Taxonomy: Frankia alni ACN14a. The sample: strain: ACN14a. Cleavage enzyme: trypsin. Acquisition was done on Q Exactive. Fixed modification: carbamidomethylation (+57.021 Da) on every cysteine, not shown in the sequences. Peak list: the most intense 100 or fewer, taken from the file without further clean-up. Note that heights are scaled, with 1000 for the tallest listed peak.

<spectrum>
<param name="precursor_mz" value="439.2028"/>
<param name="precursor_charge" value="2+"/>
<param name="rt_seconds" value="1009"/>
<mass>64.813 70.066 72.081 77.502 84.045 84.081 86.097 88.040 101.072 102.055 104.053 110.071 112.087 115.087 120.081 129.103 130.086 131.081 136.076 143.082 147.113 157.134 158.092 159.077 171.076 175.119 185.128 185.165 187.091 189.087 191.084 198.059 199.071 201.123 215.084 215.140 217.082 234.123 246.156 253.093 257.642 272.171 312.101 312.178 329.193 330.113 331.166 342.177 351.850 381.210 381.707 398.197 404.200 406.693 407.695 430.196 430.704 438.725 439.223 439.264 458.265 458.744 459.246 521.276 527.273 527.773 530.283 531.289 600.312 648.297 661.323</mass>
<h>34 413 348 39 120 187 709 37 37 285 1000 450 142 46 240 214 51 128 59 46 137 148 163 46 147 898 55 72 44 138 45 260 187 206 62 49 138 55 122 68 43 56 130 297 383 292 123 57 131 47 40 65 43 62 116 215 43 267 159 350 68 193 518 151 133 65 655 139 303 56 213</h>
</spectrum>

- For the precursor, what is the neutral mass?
  By the relation M = (m/z − 1.00728) × 2, M is 876.391 Da.

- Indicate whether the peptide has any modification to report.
  No, there is none to report.

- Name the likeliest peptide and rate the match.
  ESMAFHR
Assignment confidence: 99%

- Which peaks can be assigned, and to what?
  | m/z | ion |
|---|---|
| 84.05 | imm. E-H2O |
| 102.06 | a1 |
| 104.05 | imm. M |
| 110.07 | imm. H |
| 112.09 | imm. R-NH3 |
| 120.08 | imm. F |
| 158.09 | y1-NH3 |
| 175.12 | y1 |
| 189.09 | a2 |
| 199.07 | b2-H2O |
| 217.08 | b2 |
| 312.18 | y2 |
| 330.11 | b3-H2O |
| 331.17 | y5++ |
| 430.20 | parent-H2O++ |
| 459.25 | y3 |
| 530.28 | y4 |
| 531.29 | y4 isotope |
| 661.32 | y5 |